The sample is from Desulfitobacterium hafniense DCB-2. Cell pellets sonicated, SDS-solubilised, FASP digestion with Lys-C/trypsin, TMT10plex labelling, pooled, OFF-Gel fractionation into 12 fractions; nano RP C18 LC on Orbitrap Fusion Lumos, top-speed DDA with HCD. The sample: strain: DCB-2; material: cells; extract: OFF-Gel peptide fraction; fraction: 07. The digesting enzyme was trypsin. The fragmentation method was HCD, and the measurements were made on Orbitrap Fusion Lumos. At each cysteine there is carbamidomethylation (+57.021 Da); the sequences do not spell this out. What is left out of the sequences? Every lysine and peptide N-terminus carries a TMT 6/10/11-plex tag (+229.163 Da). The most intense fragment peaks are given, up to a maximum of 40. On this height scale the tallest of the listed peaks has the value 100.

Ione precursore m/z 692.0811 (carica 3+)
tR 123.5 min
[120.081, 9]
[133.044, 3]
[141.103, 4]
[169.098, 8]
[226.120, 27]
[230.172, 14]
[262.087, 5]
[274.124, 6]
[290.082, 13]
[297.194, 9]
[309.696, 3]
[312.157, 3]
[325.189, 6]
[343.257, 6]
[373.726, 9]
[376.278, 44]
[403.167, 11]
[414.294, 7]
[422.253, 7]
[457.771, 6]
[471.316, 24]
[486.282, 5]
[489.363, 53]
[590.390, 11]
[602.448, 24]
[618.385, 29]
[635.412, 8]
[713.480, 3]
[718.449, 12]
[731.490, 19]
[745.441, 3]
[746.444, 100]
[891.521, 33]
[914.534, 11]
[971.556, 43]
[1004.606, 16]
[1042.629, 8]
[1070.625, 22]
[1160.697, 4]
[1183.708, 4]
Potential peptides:
  LAGFQPAGVICEILK, probability 99%
Modifications: only the fixed ones; Chemical formula: C90[13C]8H162N20[15N]2O24S; Monoisotopic mass: 2073.2062 Da; Matched intensity: 92%; Bonds covered: 13 of 14; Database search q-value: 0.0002; Protein: Riboflavin biosynthesis protein RibBA (ribBA, B8FXB5); Location: 154-168; Observed mass: 2073.221 Da
Matched peaks:
[120.081, 9] <immonium F>
[133.044, 3] <immonium C(cam)>
[141.103, 4] <internal PA-CO>
[169.098, 8] <internal PA>
[226.120, 27] <internal QP>
[230.172, 14] <intact tag>
[262.087, 5] <internal CE-CO>
[274.124, 6] <internal IC>
[290.082, 13] <internal CE>
[297.194, 9] <n/a>
[309.696, 3] <n/a>
[312.157, 3] <n/a>
[325.189, 6] <internal PAGV>
[343.257, 6] <b1>
[373.726, 9] <n/a>
[376.278, 44] <y1>
[403.167, 11] <internal ICE>
[414.294, 7] <b2>
[422.253, 7] <n/a>
[457.771, 6] <n/a>
[471.316, 24] <b3>
[486.282, 5] <n/a>
[489.363, 53] <y2>
[590.390, 11] <a4>
[602.448, 24] <y3>
[618.385, 29] <b4>
[635.412, 8] <n/a>
[713.480, 3] <y4-H2O>
[718.449, 12] <a5>
[731.490, 19] <y4>
[745.441, 3] <n/a>
[746.444, 100] <b5>
[891.521, 33] <y5>
[914.534, 11] <b7>
[971.556, 43] <b8>
[1004.606, 16] <y6>
[1042.629, 8] <a9>
[1070.625, 22] <b9>
[1160.697, 4] <y8>
[1183.708, 4] <b10>